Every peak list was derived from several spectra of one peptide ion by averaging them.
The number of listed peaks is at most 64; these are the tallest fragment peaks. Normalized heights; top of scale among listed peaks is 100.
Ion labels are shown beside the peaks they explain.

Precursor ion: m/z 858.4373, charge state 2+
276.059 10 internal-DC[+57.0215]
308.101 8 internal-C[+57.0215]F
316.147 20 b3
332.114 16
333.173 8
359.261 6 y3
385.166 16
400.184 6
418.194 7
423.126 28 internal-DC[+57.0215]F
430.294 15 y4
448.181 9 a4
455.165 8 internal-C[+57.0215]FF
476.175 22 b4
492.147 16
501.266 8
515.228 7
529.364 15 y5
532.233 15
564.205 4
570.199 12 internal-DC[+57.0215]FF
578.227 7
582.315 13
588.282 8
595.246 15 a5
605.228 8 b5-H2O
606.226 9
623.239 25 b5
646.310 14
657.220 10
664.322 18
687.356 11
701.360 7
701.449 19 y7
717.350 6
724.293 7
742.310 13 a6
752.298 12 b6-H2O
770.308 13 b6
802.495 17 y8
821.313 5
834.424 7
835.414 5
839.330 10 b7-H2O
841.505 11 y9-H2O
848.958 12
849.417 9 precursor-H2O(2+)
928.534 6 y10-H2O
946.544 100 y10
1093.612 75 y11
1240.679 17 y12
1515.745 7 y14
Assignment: SIDC[+57.0215]FFSGTTAVAVIK
Confidence: 0.99
PTMs: carbamidomethylation on C4; Elemental formula: C77H122N18O24S; Monoisotopic mass: 1714.8600 Da; Bond coverage: 10 of 15; Stretches of unproven order: S1-I2, S7-G8, T10-A11, V14-K16

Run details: The origin of the sample is Zea mays. The fragmentation method was CID.